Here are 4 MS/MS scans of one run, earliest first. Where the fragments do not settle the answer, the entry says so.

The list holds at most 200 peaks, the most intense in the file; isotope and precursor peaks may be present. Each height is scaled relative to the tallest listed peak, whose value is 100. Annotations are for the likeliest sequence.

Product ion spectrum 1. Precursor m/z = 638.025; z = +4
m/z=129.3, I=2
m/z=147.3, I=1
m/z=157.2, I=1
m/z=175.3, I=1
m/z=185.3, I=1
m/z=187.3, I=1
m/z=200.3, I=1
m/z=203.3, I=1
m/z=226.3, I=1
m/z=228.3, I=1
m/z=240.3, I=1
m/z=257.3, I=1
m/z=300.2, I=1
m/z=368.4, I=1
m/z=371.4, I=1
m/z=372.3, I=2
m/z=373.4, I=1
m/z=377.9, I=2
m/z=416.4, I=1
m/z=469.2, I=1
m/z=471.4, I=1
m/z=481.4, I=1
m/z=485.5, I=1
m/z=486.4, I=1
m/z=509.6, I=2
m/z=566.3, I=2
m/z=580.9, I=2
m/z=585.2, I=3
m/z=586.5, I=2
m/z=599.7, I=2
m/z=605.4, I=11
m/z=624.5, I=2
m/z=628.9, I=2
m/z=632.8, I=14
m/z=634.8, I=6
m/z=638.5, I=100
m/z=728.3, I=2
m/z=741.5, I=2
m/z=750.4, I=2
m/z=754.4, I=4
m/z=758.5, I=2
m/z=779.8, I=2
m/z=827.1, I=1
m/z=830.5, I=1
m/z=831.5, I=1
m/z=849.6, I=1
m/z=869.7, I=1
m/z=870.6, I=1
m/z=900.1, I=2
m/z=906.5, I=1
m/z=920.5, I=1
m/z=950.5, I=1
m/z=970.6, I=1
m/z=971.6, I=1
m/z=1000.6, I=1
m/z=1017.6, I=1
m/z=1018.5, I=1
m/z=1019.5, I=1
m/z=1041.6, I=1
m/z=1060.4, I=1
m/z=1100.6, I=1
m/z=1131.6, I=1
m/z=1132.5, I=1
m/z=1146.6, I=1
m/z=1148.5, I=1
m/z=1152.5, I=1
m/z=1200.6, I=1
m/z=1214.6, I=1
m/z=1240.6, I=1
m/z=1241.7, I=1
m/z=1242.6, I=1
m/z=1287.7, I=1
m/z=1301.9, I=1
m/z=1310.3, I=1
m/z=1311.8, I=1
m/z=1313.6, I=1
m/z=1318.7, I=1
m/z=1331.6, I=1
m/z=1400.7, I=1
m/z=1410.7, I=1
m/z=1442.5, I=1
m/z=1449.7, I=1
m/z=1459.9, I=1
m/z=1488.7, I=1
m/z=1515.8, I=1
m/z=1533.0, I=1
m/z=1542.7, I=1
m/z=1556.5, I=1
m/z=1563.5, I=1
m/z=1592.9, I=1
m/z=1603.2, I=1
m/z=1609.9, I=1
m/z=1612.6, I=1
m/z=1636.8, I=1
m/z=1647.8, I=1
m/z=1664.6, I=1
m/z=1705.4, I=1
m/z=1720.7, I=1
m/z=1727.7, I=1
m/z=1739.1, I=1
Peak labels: no ion series assigned
Possible peptides: none found

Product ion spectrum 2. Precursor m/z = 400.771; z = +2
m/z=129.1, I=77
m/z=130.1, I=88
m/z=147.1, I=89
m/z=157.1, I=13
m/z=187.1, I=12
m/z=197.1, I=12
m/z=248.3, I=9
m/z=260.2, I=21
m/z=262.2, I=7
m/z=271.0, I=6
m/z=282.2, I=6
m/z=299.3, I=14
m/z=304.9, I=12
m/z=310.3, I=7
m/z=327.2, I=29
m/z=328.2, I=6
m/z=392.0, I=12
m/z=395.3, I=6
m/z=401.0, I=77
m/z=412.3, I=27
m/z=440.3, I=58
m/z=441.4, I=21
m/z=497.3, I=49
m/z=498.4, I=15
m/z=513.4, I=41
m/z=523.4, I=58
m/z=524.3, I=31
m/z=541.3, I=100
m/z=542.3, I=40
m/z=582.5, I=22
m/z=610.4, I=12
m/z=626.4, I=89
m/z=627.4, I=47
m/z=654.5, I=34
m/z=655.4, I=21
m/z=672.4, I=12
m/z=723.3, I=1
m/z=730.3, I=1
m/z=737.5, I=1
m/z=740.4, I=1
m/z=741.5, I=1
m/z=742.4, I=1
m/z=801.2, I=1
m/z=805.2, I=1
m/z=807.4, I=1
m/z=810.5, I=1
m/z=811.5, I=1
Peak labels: 541.3 b5, 147.1 y1, 130.1 y1-NH3, 129.1 a1, 440.3 b4, 523.4 b5-H2O, 542.3 b5 M+1, 654.5 b6, 327.2 b3, 412.3 a4, 260.2 y2, 441.4 b4 M+1, 299.3 a3, 392.0 prec-H2O²⁺, 197.1 b2-NH3, 262.2 b5-H2O²⁺, 310.3 b3-NH3, 271.0 b5²⁺
Possible peptides:
  RGILTLK (75%)

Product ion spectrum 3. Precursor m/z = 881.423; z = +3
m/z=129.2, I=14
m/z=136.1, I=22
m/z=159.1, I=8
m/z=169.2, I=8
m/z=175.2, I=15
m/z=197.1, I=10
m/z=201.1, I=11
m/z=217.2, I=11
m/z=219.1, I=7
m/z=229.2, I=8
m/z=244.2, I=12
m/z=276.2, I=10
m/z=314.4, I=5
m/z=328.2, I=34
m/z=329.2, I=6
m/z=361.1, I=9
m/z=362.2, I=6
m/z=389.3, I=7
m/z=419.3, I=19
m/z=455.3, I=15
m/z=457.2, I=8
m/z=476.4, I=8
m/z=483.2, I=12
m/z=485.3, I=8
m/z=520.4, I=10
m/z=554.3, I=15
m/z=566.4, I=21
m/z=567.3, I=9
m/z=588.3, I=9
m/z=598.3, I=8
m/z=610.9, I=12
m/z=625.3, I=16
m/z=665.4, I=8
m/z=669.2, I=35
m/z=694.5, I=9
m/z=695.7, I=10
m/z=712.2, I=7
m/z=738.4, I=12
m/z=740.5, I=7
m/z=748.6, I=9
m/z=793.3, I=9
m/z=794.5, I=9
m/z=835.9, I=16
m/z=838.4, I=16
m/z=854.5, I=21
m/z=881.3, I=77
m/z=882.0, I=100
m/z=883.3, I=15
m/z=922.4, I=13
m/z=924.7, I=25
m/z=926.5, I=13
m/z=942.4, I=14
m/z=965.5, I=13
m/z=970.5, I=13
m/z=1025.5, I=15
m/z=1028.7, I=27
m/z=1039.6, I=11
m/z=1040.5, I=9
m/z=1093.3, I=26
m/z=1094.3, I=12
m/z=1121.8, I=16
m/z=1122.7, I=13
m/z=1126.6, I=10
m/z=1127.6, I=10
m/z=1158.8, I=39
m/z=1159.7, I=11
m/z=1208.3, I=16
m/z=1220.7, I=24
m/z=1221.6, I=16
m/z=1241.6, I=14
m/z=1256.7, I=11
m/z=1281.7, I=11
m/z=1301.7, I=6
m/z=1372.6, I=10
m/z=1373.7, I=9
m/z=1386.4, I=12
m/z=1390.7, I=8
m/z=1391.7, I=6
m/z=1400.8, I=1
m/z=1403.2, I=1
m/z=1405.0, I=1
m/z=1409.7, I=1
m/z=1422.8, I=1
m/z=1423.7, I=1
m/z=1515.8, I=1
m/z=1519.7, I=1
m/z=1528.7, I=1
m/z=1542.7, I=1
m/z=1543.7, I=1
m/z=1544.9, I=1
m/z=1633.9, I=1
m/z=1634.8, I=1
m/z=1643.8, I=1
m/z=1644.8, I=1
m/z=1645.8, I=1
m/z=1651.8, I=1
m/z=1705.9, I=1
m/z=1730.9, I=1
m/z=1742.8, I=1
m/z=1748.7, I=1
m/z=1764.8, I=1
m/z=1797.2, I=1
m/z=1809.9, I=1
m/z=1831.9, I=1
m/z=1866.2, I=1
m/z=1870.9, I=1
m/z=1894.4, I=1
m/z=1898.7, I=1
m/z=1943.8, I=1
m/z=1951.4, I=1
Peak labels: no ion series assigned
Possible peptides: none found

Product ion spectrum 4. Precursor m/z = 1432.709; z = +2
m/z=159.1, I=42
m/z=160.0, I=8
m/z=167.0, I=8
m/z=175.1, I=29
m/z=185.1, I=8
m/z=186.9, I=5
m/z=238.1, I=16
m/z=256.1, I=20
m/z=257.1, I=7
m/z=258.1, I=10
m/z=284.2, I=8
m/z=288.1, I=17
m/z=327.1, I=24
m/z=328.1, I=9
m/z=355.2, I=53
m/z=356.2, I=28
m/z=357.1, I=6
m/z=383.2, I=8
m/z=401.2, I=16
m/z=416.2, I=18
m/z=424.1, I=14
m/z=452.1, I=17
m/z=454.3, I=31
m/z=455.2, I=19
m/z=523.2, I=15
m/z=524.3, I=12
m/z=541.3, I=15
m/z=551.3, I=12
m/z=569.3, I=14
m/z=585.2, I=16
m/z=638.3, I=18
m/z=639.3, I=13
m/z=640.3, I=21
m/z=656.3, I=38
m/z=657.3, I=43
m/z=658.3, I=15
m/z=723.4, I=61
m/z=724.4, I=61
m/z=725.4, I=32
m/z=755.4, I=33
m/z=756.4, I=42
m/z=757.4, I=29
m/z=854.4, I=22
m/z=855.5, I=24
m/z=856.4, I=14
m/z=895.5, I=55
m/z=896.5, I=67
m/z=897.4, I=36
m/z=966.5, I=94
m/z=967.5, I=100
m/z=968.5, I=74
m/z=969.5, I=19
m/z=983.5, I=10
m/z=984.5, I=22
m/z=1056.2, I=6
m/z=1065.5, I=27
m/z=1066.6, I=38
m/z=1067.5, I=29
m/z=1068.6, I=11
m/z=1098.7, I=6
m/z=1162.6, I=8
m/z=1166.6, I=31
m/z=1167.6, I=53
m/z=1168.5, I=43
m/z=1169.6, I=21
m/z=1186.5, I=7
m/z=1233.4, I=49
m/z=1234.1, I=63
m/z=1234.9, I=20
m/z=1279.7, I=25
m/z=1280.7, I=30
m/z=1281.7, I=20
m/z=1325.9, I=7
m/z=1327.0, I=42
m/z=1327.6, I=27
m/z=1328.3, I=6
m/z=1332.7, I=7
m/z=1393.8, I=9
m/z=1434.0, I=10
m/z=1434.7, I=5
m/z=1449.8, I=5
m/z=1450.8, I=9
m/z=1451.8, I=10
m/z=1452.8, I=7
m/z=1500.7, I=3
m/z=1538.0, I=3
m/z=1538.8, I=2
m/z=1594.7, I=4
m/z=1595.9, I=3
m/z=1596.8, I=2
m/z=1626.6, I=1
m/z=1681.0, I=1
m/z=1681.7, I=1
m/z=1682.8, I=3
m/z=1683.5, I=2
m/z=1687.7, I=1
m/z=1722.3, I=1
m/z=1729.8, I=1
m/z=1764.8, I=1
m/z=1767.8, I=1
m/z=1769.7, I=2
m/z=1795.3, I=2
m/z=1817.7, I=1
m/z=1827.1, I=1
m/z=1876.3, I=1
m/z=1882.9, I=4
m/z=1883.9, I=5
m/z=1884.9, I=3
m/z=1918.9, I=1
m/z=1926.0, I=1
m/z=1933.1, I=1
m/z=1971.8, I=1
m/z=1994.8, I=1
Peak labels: no ion series assigned
Possible peptides: unidentified

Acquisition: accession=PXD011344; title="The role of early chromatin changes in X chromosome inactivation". The specimen is from Mus musculus. The study examines the order of chromatin and transcription changes during X chromosome loss of activity, induced by doxycycline-driven Xist expression in female mouse embryonic stem cells. To find HDAC3 interaction partners, anti-FLAG immunoprecipitations from endogenously 3xFLAG-tagged HDAC3 cells were compared with untagged parental cells by label-free mass spectrometry, in five replicates each. The sample: strain: TX1072 female embryonic stem cell line or derived clone; material: embryonic stem cell nuclear extract; extract: anti-FLAG immunoprecipitation, on-bead digest. The protein sample was treated with trypsin for digestion. Instrument: Orbitrap Fusion; fragmentation: HCD. Low-resolution MS/MS; allow 0.5 m/z on fragment masses.